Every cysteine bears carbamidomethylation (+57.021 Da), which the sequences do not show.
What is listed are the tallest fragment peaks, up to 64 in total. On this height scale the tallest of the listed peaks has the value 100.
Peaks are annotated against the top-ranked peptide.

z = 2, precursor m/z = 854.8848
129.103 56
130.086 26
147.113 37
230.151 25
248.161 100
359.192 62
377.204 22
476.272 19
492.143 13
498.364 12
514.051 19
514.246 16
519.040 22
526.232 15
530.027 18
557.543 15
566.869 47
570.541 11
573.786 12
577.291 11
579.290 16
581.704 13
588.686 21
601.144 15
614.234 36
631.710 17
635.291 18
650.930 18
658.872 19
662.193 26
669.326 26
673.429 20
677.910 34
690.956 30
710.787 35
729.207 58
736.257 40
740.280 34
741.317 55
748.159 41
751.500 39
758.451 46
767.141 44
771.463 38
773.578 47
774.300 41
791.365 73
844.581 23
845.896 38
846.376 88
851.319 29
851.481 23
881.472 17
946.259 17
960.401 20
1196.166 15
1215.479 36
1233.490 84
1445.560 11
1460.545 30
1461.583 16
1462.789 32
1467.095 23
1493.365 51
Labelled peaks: y1 +K 147.113; y2 +T 248.161; y3 +E 377.204; y4 +V 476.272; b8 960.401; b11 +ASD 1233.490; y1-H2O 129.103; y1-NH3 130.086; y2-H2O 230.151; y3-H2O 359.192; b4-NH3 526.232; b11-H2O 1215.479; prec-NH3++ 846.376
Best hit: QREENSSEASDVETK
Estimated confidence: 90%
Mods: none; Molecular formula: C66H109N21O32; Calculated monoisotopic mass: 1707.7548 Da; Matched intensity: 29%; Bonds covered: 5 of 14; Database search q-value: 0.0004; Source protein: Nesprin-2 (SYNE2, Q8WXH0); Order not shown by the fragments: Q1-E8, A9-D11

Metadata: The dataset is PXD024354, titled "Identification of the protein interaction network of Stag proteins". The sample comes from Homo sapiens. The sample: strain: HCT116 RAD21-mAID-mClover OsTIR1; material: chromatin-bound protein immunoprecipitate. The proteins underwent trypsin digestion. Instrument | Q Exactive. Note that fragments of known charge are reported as if singly charged.